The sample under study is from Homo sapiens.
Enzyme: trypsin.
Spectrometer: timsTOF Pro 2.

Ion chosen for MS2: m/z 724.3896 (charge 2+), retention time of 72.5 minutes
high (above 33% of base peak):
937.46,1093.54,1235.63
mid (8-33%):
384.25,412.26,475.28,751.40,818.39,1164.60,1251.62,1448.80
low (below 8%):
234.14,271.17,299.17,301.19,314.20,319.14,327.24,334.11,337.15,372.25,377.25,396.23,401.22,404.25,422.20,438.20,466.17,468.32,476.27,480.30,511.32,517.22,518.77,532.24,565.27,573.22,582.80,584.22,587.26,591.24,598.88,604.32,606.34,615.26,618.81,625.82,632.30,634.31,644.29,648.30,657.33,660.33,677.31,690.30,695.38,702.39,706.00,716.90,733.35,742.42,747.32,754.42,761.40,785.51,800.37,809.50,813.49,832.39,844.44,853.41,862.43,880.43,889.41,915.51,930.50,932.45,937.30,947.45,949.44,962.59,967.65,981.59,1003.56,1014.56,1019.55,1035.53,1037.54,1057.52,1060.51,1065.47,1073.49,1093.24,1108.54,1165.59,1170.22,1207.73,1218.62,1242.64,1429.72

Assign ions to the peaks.
234.14: y2 +SK, 404.25: y4 +GI, 475.28: y5 +A, 604.32: y6 +E, 751.40: y7 +F, 880.43: y8 +E, 937.46: y9 +G, 518.77: y10(2+) +V, 1093.54: y11 +G, 1164.60: y12 +A, 582.80: y12(2+), 1235.63: y13 +A, 412.26: b5, 511.32: b6 +V, 844.44: b9 +GEF, 862.43: y8-H2O, 1218.62: y13-NH3, 299.17: int(VAAG)

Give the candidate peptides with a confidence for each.
IVAAGVGEFEAGISK (near certain)

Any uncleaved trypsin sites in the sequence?
None were missed.